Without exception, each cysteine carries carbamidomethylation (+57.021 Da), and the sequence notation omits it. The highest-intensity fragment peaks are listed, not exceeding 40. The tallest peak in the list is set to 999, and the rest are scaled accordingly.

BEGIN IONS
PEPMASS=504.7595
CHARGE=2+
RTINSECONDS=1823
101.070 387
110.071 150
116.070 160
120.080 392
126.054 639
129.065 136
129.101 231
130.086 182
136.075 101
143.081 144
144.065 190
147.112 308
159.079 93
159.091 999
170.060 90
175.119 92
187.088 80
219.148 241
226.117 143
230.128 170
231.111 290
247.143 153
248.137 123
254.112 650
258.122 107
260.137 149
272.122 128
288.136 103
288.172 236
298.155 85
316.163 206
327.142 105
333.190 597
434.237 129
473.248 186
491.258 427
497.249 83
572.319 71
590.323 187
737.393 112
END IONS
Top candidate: (ac)-TQFVGTWK
Probability: 99%
Mods: acetylation on the N-terminus; Chemical formula: C48H69N11O13; Precursor error: -3.2 ppm; Explained intensity: 66%; Bonds covered: 7 of 7; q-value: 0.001; Organism: Clonorchis sinensis
Peak assignments: 101.070: Imm-Q | 116.070: a1 | 120.080: Imm-F | 129.101: y1-18 | 130.086: y1-17 | 144.065: b1 | 147.112: y1 | 159.091: Imm-W | 219.148: internal FV-28 | 247.143: internal FV | 254.112: b2-18 | 272.122: b2 | 316.163: y2-17 | 333.190: y2 | 434.237: y3 | 473.248: y4-18 | 491.258: y4 | 572.319: y5-18 | 590.323: y5 | 737.393: y6

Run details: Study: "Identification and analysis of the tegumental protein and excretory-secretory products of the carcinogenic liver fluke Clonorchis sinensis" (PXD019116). Species in the dataset: Rattus norvegicus and Clonorchis sinensis. Proteome characterisation of adult Clonorchis sinensis liver flukes, a carcinogenic parasite, to find excretory-secretory products, tegument proteins and outer surface proteins. Three fractions were each analysed once: 6-h culture supernatant, sequentially extracted tegument, and surface-biotinylated proteins purified by streptavidin. Conditions of this sample: time: adult stage. Digested with trypsin. MS instrument: LTQ Orbitrap Elite.